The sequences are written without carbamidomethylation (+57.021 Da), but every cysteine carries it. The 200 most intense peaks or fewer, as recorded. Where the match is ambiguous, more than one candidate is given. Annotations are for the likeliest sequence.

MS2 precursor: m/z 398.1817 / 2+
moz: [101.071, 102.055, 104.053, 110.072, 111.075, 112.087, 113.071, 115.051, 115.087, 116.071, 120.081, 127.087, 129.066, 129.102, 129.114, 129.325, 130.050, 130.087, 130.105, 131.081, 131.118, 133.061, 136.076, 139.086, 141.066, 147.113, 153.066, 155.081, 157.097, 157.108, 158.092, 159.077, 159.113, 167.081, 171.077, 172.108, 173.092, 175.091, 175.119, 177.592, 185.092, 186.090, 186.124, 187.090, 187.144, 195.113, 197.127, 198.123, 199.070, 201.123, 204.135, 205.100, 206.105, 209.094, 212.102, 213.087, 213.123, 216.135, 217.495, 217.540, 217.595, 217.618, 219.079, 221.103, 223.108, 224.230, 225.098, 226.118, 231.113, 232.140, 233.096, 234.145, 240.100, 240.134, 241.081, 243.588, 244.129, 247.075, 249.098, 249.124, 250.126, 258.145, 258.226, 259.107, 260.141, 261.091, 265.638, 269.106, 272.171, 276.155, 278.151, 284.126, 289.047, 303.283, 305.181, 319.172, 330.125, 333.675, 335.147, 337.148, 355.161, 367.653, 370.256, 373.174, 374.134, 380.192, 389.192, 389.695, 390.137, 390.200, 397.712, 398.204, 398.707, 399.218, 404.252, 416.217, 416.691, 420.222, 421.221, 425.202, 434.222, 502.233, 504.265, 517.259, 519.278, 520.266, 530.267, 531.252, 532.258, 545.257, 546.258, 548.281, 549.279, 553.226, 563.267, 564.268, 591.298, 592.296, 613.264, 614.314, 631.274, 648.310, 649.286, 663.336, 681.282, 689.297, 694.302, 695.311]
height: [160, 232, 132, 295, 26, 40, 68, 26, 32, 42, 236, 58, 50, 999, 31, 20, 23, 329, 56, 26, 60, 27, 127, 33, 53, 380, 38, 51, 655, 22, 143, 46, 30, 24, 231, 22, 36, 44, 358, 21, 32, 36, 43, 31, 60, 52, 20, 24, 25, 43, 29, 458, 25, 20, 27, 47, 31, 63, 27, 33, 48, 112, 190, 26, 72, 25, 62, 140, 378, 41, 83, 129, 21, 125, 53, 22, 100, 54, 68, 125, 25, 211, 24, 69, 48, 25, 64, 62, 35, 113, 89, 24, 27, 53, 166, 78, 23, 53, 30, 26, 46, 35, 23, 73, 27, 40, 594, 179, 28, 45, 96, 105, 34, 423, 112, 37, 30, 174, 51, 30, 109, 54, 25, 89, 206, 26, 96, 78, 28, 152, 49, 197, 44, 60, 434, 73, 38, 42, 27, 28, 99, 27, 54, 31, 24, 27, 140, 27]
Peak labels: {"102.055": "E immonium", "104.053": "M immonium", "129.102": "y1-18", "130.087": "y1-17", "147.113": "y1", "205.100": "a2", "206.105": "a2 iso1", "216.135": "y2-18", "217.618": "y4^2", "233.096": "b2", "234.145": "y2", "305.181": "y3", "416.217": "y4-18", "434.222": "y4", "545.257": "y5-18", "546.258": "y5-18 iso1", "563.267": "y5", "564.268": "y5 iso1", "694.302": "y6", "695.311": "y6 iso1"}
Assignment: TMEEASK
Match probability: 0.99
Other candidates: nothing close
Modifications: none
Calculated monoisotopic mass: 794.3480 Da
Protein match: Glycylpeptide N-tetradecanoyltransferase 1 (NMT1, P30419)
Protein's organism: Homo sapiens
Observed mass: 794.349 Da

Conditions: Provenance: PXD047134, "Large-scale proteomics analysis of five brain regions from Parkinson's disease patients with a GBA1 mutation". The sample derives from Homo sapiens. The sample: material: brain tissue; clinical group: idiopathic Parkinson's disease. For digestion, trypsin was used. Tandem mass spectra were obtained on Q Exactive HF by means of HCD fragmentation.